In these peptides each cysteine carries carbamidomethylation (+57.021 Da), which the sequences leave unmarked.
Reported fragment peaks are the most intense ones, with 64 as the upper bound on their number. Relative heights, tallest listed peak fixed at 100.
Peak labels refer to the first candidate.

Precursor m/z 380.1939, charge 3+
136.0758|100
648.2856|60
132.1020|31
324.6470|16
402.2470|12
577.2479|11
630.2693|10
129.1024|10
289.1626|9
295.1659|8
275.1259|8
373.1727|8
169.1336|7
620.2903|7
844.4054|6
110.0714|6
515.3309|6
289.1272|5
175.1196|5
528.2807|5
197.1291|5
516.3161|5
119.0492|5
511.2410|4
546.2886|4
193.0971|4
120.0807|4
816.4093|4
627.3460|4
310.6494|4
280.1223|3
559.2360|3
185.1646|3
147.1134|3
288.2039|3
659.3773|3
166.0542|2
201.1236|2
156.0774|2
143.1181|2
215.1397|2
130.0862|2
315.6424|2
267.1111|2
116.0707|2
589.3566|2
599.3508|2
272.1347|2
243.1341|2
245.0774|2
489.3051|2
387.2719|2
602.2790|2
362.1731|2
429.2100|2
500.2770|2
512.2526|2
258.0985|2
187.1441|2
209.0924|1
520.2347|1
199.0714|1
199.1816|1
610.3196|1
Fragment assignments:
mz,ion
132.1020,y1 +L
295.1659,y2 +Y
275.1259,b2 +HH
577.2479,b6
289.1272,b6^2
648.2856,b7 +A
324.6470,b7^2
373.1727,b8^2 +P
844.4054,b9 +V
559.2360,b6-H2O
280.1223,b6-H2O^2
630.2693,b7-H2O
315.6424,b7-H2O^2
620.2903,a7
816.4093,a9
169.1336,int(PV-CO)
197.1291,int(PV)
110.0714,Imm-H
136.0758,Imm-Y
Sequence: HHSGTGAPVYL
Est. probability: 99%
Modified residues: none; Monoisotopic mass: 1137.5567 Da; Explained intensity: 68%; Termini: one end was not made by the enzyme; Residues the ladder does not order: S3-G6

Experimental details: Organism(s): Danio rerio. Experimental condition: material: gut; genotype: wild type. The protease here was trypsin. Spectra were recorded on Orbitrap Exploris 480 using HCD fragmentation.